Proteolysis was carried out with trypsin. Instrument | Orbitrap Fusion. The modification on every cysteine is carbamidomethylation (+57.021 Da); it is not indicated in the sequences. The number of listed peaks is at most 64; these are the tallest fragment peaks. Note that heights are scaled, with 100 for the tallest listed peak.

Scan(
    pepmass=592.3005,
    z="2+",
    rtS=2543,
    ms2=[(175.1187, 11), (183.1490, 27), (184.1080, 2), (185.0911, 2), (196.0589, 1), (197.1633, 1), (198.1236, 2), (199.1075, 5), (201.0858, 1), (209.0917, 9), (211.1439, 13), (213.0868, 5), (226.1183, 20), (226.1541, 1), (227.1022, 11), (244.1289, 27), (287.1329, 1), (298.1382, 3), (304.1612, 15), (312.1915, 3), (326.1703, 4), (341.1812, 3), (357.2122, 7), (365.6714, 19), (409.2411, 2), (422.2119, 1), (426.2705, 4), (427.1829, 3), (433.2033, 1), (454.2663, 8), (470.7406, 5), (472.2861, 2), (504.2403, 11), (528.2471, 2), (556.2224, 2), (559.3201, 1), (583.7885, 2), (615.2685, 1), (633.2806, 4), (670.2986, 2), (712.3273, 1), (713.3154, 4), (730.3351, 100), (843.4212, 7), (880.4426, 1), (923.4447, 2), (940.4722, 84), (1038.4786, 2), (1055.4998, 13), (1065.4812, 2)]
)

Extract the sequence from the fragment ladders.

For precursor m/z 592.3005 and charge 2+: neutral mass 1182.586 Da.

y series, reading in from the C-terminus, initial value water plus a proton (19.018):
y1 175.1187: +156.1009 = R
y2 304.1612: +129.0425 = E
y3 433.2033: +129.0421 = E
y4 504.2403: +71.0370 = A
y5 633.2806: +129.0403 = E
y6 730.3351: +97.0545 = P
y7 843.4212: +113.0861 = L/I
y8 940.4722: +97.0510 = P
y9 1055.4998: +115.0276 = D
Going from the last y ion to the whole peptide (MH+): 128.09 = K

Reading the b ions from the N-terminus, with a proton (1.007) as the start:
b2 244.1289: +243.1216 = tentatively D + K, or R + S, order unknown
b3 341.1812: +97.0523 = P
b4 454.2663: +113.0851 = L/I
b ion 880.4426: +426.1763 = unidentified residues
Last b ion to MH+ minus water: 285.14 = tentatively E + R, or V + W, order unknown

KDPLPEAEER is the matched peptide, and its calculated mass is 1182.588 Da. Note that the steps do not separate L from I.

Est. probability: 0.99
Peak labels: 175.12 = y1; 183.15 = int. PL-CO; 185.09 = int. DP-CO; 201.09 = int. EA; 211.14 = int. PL; 213.09 = int. DP; 226.12 = b2-H2O; 227.10 = b2-NH3; 244.13 = b2; 287.13 = y2-NH3; 298.14 = int. PEA; 304.16 = y2; 326.17 = int. DPL; 341.18 = b3; 365.67 = y6++; 422.21 = y7++; 426.27 = a4; 427.18 = int. PEAE; 433.20 = y3; 454.27 = b4; 470.74 = y8++; 504.24 = y4; 556.22 = int. PEAEE; 583.79 = precursor-NH3++; 615.27 = y5-H2O; 633.28 = y5; 712.33 = y6-H2O; 713.32 = y6-NH3; 730.34 = y6; 843.42 = y7; 880.44 = b8; 923.44 = y8-NH3; 940.47 = y8; 1038.48 = y9-NH3; 1055.50 = y9